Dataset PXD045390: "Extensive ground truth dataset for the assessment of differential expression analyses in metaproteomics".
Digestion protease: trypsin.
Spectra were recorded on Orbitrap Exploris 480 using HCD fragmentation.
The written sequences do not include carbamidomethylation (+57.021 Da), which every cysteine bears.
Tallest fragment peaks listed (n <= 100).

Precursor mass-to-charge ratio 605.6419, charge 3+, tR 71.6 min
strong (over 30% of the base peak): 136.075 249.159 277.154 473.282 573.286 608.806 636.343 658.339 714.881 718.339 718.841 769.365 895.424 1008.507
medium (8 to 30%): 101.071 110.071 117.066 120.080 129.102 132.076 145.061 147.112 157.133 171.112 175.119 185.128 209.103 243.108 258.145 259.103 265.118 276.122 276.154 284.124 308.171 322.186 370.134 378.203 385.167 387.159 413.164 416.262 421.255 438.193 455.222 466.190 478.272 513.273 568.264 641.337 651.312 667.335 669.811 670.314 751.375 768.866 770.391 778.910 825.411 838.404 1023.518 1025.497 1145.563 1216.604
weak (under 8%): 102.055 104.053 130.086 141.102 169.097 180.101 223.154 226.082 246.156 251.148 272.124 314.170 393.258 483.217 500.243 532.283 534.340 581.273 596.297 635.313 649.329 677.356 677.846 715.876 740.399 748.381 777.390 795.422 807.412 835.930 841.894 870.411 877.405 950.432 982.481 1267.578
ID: SGNQLVAHIGSDYGGIAR
Estimated confidence: 99%
Modified residues: none
Elemental formula: C77H123N25O26
Calculated monoisotopic mass: 1813.9071 Da
Share of listed intensity explained: 52%
Cleavages seen: 15 of 17
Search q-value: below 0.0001
Fragment ions:
* 175.119 = y1
* 246.156 = y2
* 416.262 = y4
* 473.282 = y5
* 636.343 = y6
* 751.375 = y7
* 838.404 = y8
* 895.424 = y9
* 1008.507 = y10
* 1145.563 = y11
* 573.286 = y11 2+
* 1216.604 = y12
* 608.806 = y12 2+
* 658.339 = y13 2+
* 714.881 = y14 2+
* 778.910 = y15 2+
* 835.930 = y16 2+
* 145.061 = b2
* 259.103 = b3
* 387.159 = b4
* 500.243 = b5
* 807.412 = b8
* 649.329 = y13-H2O 2+
* 770.391 = y15-NH3 2+
* 370.134 = b4-NH3
* 483.217 = b5-NH3
* 117.066 = a2
* 157.133 = internal IA-CO
* 171.112 = internal VA
* 185.128 = internal IA
* 209.103 = internal AH
* 223.154 = internal HI-CO
* 243.108 = internal NQ
* 251.148 = internal HI
* 258.145 = internal IGS
* 308.171 = internal VAH
* 322.186 = internal AHI
* 421.255 = internal LVAH
* 101.071 = immonium Q
* 110.071 = immonium H
* 136.075 = immonium Y
Further peaks fit a co-eluting peptide: LYTPADEPMKVYEEK/3 at m/z 604.96, with y1 147.112, y2 276.154, b2 277.154, b3 378.203, y4 568.264, y6 795.422, y8 1023.518, y10 1267.578